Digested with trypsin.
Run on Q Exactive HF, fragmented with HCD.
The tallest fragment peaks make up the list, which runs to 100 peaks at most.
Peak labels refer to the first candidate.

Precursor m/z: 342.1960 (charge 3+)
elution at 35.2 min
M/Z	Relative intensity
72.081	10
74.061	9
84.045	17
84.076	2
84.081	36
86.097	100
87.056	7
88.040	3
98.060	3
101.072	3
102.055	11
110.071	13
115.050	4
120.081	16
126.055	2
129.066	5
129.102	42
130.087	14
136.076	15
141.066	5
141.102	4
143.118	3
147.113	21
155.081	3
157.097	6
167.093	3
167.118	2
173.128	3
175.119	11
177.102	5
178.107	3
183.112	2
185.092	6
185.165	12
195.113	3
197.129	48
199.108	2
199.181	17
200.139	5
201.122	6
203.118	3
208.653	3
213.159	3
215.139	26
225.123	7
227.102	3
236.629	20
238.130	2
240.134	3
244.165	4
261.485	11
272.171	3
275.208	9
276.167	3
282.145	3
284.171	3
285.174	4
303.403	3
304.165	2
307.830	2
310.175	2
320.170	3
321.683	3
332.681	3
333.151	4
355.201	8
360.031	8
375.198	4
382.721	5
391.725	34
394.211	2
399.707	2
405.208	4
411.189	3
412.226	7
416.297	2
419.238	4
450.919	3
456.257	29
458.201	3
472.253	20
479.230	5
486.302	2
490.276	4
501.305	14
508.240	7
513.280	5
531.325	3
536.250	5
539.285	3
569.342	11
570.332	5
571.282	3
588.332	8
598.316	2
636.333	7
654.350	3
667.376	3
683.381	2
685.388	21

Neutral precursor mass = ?
1023.566 Da, obtained as 3 × (m/z − 1.00728).

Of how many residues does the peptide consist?
Length: 9 residues.

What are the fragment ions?
147.113,y1 +K
74.061,y1++
275.208,y2 +K
501.305,y4 +PE
588.332,y5 +S
685.388,y6 +P
391.725,y7++ +P
261.485,y7+++
129.102,y1-H2O
130.087,y1-NH3
667.376,y6-H2O
382.721,y7-H2O++
225.123,b2-H2O
102.055,a1
215.139,a2
282.145,internal PPS
355.201,internal PEK
411.189,internal PSPE
508.240,internal PPSPE
539.285,internal PSPEK
636.333,internal PPSPEK
84.045,E-H2O immonium
84.081,K-NH3 immonium
86.097,L/I immonium

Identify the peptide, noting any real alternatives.
ELPPSPEKK - high, 99%